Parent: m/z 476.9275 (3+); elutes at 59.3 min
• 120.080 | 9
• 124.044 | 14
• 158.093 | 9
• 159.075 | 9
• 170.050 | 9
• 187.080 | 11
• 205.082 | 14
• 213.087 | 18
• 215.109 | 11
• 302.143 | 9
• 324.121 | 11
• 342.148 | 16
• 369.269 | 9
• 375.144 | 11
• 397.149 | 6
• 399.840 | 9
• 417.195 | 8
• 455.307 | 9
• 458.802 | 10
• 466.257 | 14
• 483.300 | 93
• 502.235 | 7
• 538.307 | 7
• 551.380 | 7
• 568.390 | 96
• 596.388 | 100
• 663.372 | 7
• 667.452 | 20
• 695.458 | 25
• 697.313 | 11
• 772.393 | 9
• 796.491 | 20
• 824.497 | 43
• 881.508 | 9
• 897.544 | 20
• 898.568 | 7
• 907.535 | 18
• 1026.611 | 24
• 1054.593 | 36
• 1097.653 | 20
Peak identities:
205.082 y2 +DA
483.300 b4
596.388 b5 +I
695.458 b6 +V
824.497 b7 +E
1054.593 b9 +TE
907.535 b8-H2O
455.307 a4
568.390 a5
Possible peptides:
1) RLVNIVETEAVDA (confidence 99%)
PTMs: none
Chemical formula: C61H105N17O22
Monoisotopic mass: 1427.7620 Da
Intensity explained: 54%
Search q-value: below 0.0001
Precursor neutral mass: 1427.761 Da

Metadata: Sample from Corynebacterium glutamicum ATCC 13032. Recorded for this sample: strain: ATCC 13032; genotype: wild type; material: cells; medium: glucose minimal medium; time: late exponential phase; treatment: regular iron; dose: 36 µM iron. Digestion enzyme: trypsin. The spectra were recorded on TripleTOF 6600.